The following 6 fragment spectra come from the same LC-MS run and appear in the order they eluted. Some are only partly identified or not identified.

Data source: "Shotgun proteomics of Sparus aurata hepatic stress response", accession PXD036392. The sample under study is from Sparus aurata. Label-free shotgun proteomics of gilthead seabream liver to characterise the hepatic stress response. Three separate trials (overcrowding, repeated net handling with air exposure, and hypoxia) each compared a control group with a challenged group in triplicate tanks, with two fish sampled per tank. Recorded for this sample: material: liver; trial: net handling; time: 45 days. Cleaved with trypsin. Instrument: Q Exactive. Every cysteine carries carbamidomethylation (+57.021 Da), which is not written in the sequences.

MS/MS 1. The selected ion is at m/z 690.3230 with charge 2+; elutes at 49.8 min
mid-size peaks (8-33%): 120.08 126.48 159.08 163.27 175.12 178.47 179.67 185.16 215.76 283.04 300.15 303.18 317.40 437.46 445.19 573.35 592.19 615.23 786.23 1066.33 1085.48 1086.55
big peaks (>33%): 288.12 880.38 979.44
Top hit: not identified
Neutral mass: 1378.631 Da

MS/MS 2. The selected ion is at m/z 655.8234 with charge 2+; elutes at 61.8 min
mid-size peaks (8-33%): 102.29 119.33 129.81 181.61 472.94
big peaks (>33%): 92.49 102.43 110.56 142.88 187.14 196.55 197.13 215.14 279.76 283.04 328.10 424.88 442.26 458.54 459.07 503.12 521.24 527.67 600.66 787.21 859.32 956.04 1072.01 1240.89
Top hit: unidentified
Neutral mass: 1309.632 Da

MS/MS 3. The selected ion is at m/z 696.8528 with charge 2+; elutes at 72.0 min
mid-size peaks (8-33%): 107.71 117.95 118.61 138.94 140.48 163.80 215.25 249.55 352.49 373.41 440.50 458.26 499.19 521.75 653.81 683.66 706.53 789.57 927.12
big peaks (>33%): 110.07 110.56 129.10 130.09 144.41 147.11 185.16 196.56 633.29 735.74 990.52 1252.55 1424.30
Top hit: unassigned
Neutral mass: 1391.691 Da

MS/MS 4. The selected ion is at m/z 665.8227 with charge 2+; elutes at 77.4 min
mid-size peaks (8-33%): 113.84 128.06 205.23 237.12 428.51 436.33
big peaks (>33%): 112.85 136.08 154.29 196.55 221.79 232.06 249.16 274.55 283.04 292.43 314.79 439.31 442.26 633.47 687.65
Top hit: no peptide assigned
Neutral mass: 1329.631 Da

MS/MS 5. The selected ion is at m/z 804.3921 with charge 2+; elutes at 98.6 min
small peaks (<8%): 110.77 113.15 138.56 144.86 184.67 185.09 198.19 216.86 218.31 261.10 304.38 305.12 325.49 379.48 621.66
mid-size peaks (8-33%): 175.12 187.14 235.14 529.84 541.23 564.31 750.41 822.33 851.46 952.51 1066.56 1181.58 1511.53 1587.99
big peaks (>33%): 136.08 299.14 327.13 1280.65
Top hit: no peptide assigned
Neutral mass: 1606.770 Da
Part of the spectrum fits: YYVDNTTSVLFER (2+, m/z 803.89): y1 175.12, b2 327.13, b4 541.23, y4 564.31, y6 750.41, y7 851.46, y8 952.51, y9 1066.56, y10 1181.58, y11 1280.65

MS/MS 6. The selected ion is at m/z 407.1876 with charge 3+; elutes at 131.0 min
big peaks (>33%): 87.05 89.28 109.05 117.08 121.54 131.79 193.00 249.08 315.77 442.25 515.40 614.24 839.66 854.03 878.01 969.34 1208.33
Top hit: no peptide assigned
Neutral mass: 1218.541 Da